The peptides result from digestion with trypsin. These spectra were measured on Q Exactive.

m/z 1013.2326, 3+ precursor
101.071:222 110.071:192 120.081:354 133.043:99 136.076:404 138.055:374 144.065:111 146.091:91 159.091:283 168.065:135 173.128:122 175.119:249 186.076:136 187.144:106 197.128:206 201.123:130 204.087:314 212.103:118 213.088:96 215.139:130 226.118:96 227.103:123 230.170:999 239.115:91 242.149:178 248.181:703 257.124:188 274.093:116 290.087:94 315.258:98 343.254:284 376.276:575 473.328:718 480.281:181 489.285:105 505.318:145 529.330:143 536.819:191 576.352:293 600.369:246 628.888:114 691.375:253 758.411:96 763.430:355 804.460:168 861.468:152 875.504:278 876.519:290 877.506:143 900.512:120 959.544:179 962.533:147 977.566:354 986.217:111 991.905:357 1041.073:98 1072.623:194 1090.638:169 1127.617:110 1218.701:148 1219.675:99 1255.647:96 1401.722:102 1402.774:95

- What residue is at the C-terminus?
  Lysine (K)

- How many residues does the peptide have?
  Peptide length = 22 residues.

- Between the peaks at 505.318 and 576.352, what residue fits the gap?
  The gap equals 71.034 and corresponds to alanine (A), which has a residue mass of 71.037.

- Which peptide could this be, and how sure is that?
  [TMT6plex]-LWAYLTIQQLLEQM[Oxidation]VSALDAEK[TMT6plex] (confidence 99%)

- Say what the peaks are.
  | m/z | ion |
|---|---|
| 376.276 | y1 |
| 505.318 | y2 |
| 576.352 | y3 |
| 691.375 | y4 |
| 804.460 | y5 |
| 875.504 | y6 |
| 962.533 | y7 |
| 1219.675 | y19++ |
| 343.254 | b1 |
| 529.330 | b2 |
| 600.369 | b3 |
| 763.430 | b4 |
| 876.519 | b5 |
| 977.566 | b6 |
| 1090.638 | b7 |
| 1218.701 | b8 |
| 959.544 | b6-H2O |
| 1072.623 | b7-H2O |
| 315.258 | a1 |
| 101.071 | immonium Q |
| 136.076 | immonium Y |
| 159.091 | immonium W |
| 230.170 | cleaved tag |

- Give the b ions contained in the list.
  b1, b2, b3, b4, b5, b6, b7 and b8.

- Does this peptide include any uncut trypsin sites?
  No missed sites.

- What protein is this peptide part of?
  Inter-alpha-trypsin inhibitor heavy chain H4 (ITIH4, Q3T052), residues 548 to 569.